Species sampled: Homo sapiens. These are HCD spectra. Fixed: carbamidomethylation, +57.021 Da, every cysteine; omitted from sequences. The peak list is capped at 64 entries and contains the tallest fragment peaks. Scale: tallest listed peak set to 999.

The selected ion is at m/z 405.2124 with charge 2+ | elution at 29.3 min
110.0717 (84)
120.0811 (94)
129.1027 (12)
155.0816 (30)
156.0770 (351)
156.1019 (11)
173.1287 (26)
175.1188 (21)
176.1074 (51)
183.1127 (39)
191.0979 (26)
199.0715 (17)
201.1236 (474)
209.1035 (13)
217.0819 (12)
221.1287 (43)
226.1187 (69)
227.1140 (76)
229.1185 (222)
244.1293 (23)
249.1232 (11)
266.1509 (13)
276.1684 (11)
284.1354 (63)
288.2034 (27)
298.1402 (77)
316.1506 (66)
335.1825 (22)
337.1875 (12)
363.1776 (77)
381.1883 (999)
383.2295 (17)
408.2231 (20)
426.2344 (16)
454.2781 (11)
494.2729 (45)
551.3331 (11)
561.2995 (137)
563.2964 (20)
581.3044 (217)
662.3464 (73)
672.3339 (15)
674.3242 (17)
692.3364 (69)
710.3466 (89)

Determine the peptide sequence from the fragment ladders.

The precursor has m/z 405.2124 and charge 2+, which gives a neutral mass of 808.410 Da.

y series, C-terminal end first, starting from the mass of water plus a proton (19.018):
y1 156.0770: +137.0592 = H
y2 227.1140: +71.0370 = A
y3 284.1354: +57.0214 = G
y4 381.1883: +97.0529 = P
y5 494.2729: +113.0846 = L/I
y6 581.3044: +87.0315 = S
y7 710.3466: +129.0422 = E
Delta mass, final y ion to intact peptide (MH+): 99.07 = V

The b ladder begins at 1.007 (a proton) and is read from the N-terminus:
b2 229.1185: +228.1112 = a gap that could be D + L/I, or E + V, or M + P
b3 316.1506: +87.0321 = S

This spectrum was matched to VESLPGAH, which has a computed mass of 808.408 Da. The masses do not tell L from I, so that choice is not read from the ladders.

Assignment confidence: high
Peaks accounted for: 156.0770 = y1; 227.1140 = y2; 284.1354 = y3; 381.1883 = y4; 191.0979 = y4++; 494.2729 = y5; 581.3044 = y6; 710.3466 = y7; 229.1185 = b2; 316.1506 = b3; 209.1035 = y2-H2O; 363.1776 = y4-H2O; 563.2964 = y6-H2O; 692.3364 = y7-H2O; 298.1402 = b3-H2O; 201.1236 = a2; 155.0816 = PG internal; 199.0715 = ES-H2O internal; 217.0819 = ES internal; 226.1187 = PGA internal; 110.0717 = imm. H